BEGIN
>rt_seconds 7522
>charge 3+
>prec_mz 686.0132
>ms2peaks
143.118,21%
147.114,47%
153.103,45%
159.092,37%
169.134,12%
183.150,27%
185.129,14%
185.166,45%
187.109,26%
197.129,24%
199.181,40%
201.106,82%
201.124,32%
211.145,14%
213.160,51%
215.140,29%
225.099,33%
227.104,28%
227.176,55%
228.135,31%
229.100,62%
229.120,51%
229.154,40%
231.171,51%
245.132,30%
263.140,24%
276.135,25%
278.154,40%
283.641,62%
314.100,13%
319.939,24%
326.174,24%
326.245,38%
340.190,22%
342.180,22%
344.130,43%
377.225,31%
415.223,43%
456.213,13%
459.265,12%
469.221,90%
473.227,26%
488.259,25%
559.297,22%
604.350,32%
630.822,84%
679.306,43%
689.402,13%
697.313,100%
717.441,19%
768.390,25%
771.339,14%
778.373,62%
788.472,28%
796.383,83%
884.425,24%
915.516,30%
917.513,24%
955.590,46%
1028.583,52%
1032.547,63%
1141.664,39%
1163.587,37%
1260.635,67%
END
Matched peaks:
147.114 → y1
278.154 → y2
377.225 → y3
604.350 → y5
717.441 → y6
788.472 → y7
917.513 → y8
459.265 → y8²⁺
1032.547 → y9
1163.587 → y10
1260.635 → y11
630.822 → y11²⁺
225.099 → b2
469.221 → b4
283.641 → b5²⁺
697.313 → b6
796.383 → b7
679.306 → b6-H2O
778.373 → b7-H2O
768.390 → a7
342.180 → int. PFP
344.130 → int. PMD
Top candidate: HSPFPMVPMDEAINIVMK (prob. 99%)
Formula: C92H146N22O25S3
Matched intensity: 43%
Backbone bonds with an ion: 14 of 17
Observed mass: 2055.018 Da
Residues the ladder does not order: H1-S2, P3-F4, N14-I15

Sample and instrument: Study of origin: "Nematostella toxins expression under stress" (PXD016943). Species: Nematostella vectensis. Conditions of this sample: material: whole polyps (3 females pooled); strain: North Carolina population; treatment: control (20 °C, normal conditions). Protease for the digest: trypsin. Fragmentation: HCD; instrument: Q Exactive.